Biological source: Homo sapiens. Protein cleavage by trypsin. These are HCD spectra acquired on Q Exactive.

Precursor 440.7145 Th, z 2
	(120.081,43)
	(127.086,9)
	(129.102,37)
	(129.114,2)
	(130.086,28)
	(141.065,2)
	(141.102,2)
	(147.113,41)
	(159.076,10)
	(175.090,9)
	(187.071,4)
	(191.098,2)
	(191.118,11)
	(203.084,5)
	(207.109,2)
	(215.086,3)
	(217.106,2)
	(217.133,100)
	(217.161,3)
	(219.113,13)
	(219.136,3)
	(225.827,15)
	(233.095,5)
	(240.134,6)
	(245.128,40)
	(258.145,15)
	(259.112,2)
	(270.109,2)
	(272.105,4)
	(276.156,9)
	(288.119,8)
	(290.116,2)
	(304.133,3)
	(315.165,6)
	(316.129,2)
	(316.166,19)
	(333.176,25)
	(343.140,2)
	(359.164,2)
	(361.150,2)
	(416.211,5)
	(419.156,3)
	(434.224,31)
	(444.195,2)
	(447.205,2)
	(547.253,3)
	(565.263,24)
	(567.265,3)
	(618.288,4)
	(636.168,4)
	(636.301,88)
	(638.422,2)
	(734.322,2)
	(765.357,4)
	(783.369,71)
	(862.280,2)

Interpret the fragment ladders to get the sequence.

Taking the precursor at m/z 440.7145 with its charge of 2+, we get a neutral mass of 879.414 Da.

y ladder, starting at 19.018 for water plus a proton, read from the C-terminus:
y1 147.113: +128.095 = K
y2 276.156: +129.043 = E
y3 333.176: +57.020 = G
y4 434.224: +101.048 = T
y5 565.263: +131.039 = M
y6 636.301: +71.038 = A
y7 783.369: +147.068 = F
The whole peptide (MH+) lies 97.05 above the last y ion, matching P

b ladder as read from the N-terminus, with a proton (1.007) as the base:
b2 245.128: +244.121 = a gap that fits F + P, or L/I + M (order open)
b3 316.166: +71.038 = A
b4 447.205: +131.039 = M
b 734.322: +287.117 = a gap that fits T + W (order open)
What is left from the last b ion to MH+ less water: 128.09 = K

The matching peptide is PFAMTGEK; 879.416 Da is its calculated mass.

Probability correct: 0.99
Peaks accounted for:
imm. F	120.081
y1-H2O	129.102
y1-NH3	130.086
TG-H2O internal	141.065
y1	147.113
TG internal	159.076
AM-CO internal	175.090
GE internal	187.071
FA-CO internal	191.118
AM internal	203.084
MT-H2O internal	215.086
a2	217.133
FA internal	219.113
MT internal	233.095
b2	245.128
y2-H2O	258.145
TGE-H2O internal	270.109
MTG-H2O internal	272.105
y2	276.156
TGE internal	288.119
MTG internal	290.116
AMT internal	304.133
y3-H2O	315.165
b3	316.166
y3	333.176
y4-H2O	416.211
MTGE internal	419.156
y4	434.224
b4	447.205
y5-H2O	547.253
y5	565.263
y6-H2O	618.288
y6	636.301
b7	734.322
y7-H2O	765.357
y7	783.369